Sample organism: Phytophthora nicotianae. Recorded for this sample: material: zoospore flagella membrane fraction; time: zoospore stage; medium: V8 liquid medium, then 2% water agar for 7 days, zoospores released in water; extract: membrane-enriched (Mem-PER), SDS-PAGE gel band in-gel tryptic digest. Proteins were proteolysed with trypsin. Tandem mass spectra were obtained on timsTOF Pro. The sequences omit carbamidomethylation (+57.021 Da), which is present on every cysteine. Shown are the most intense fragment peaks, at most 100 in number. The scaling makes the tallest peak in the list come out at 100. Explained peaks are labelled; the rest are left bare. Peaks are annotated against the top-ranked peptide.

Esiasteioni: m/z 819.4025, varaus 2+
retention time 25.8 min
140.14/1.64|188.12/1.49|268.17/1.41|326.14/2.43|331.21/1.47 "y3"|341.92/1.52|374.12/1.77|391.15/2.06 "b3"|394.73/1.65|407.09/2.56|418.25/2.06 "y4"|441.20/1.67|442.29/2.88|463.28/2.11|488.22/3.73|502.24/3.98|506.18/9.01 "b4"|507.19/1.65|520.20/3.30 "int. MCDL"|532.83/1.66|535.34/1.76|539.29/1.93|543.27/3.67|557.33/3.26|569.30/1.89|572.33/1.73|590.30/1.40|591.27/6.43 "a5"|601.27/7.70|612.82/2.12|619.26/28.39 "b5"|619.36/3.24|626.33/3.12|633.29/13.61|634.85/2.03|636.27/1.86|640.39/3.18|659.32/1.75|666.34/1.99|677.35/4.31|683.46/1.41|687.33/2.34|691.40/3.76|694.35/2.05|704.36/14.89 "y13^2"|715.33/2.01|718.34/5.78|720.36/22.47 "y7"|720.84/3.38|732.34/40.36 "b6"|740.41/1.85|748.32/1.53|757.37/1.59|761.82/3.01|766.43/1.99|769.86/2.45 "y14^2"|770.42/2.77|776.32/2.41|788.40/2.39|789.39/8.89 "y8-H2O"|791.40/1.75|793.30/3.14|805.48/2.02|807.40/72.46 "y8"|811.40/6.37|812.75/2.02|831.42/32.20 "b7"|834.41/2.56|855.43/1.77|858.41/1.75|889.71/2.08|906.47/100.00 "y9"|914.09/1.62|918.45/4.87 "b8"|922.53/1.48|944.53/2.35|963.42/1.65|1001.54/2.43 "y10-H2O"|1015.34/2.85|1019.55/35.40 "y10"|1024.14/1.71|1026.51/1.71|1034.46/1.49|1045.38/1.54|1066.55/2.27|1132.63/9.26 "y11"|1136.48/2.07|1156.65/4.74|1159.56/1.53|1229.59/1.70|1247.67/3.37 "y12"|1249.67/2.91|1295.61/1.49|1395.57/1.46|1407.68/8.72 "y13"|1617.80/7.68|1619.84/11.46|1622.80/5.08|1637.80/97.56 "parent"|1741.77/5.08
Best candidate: VMCDLIVSSNTSGVR (confidence 99%)
Mods: only the fixed ones
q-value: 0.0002
Order not fixed by the main ion series: S9-T11, G13-R15